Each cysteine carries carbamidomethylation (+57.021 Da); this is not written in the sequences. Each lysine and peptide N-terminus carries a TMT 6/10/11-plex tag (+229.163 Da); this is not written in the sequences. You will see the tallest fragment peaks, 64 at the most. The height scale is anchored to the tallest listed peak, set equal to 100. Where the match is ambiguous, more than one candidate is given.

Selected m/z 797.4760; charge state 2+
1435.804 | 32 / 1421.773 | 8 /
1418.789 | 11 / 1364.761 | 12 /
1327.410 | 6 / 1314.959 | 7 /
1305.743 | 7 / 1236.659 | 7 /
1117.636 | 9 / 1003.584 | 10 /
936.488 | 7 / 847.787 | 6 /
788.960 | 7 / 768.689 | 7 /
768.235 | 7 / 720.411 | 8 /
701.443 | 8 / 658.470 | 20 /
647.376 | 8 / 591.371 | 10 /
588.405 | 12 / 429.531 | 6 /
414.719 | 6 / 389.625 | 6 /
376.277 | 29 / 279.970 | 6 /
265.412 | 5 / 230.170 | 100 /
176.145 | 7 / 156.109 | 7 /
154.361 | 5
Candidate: AKSEENTK - firm
Modified residues: only the fixed ones
Elemental formula: C60[13C]12H123N14[15N]3O22
Precursor error: +2.0 ppm
Residues the ladder does not order: S3-E4
What each peak is: 376.28 (y1 +K) | 591.37 (y3 +NT) | 720.41 (y4 +E) | 936.49 (y6 +SE) | 647.38 (y7++ +K) | 658.47 (b2 +AK) | 1003.58 (b5 +SEE) | 1117.64 (b6 +N) | 788.96 (precursor-NH3++) | 230.17 (tag ion)

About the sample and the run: The biological source of the sample is Homo sapiens. Digestion of the proteins employed trypsin. Run on Q Exactive.